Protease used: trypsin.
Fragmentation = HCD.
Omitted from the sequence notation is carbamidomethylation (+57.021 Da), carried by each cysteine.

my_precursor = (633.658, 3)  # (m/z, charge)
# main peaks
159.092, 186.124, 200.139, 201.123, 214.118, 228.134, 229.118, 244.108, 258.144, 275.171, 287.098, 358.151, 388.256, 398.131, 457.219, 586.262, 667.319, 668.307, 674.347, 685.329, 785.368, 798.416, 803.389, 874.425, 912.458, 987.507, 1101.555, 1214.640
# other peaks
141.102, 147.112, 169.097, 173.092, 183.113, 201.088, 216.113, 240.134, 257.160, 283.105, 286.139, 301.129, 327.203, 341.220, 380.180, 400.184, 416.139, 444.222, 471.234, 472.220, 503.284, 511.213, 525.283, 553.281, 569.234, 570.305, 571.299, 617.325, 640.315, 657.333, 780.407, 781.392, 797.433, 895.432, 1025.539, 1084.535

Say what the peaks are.
147.112 -> y1 | 275.171 -> y2 | 388.256 -> y3 | 503.284 -> y4 | 617.325 -> y5 | 674.347 -> y6 | 803.389 -> y7 | 874.425 -> y8 | 987.507 -> y9 | 1101.555 -> y10 | 1214.640 -> y11 | 229.118 -> b2 | 286.139 -> b3 | 472.220 -> b4 | 586.262 -> b5 | 685.329 -> b6 | 798.416 -> b7 | 912.458 -> b8 | 1025.539 -> b9 | 257.160 -> y2-H2O | 1084.535 -> y10-NH3 | 569.234 -> b5-NH3 | 667.319 -> b6-H2O | 668.307 -> b6-NH3 | 780.407 -> b7-H2O | 781.392 -> b7-NH3 | 895.432 -> b8-NH3 | 201.123 -> a2 | 258.144 -> a3 | 444.222 -> a4 | 657.333 -> a6 | 173.092 -> internal AE-CO | 186.124 -> internal NV-CO | 200.139 -> internal IN-CO | 201.088 -> internal AE | 214.118 -> internal NV | 216.113 -> internal GW-CO | 228.134 -> internal IN | 244.108 -> internal GW | 287.098 -> internal GND | 301.129 -> internal WN | 327.203 -> internal NVI | 341.220 -> internal INL | 358.151 -> internal GWN | 400.184 -> internal GNDL | 416.139 -> internal EGND | 457.219 -> internal GWNV | 471.234 -> internal LGWN | 159.092 -> Imm-W

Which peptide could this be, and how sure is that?
#1 DLGWNVINLAEGNDLQK	99%

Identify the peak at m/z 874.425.
At m/z 874.425 the ion is y8, which denotes the last 8 residues (AEGNDLQK), charge 1+.

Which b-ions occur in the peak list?
b2, b3, b4, b5, b6, b7, b8 and b9.

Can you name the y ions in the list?
y1, y2, y3, y4, y5, y6, y7, y8, y9, y10 and y11.

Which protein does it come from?
Transketolase (B9G79_02120, A0A1Z3N4N1, Bdellovibrio bacteriovorus), residues 240 to 256.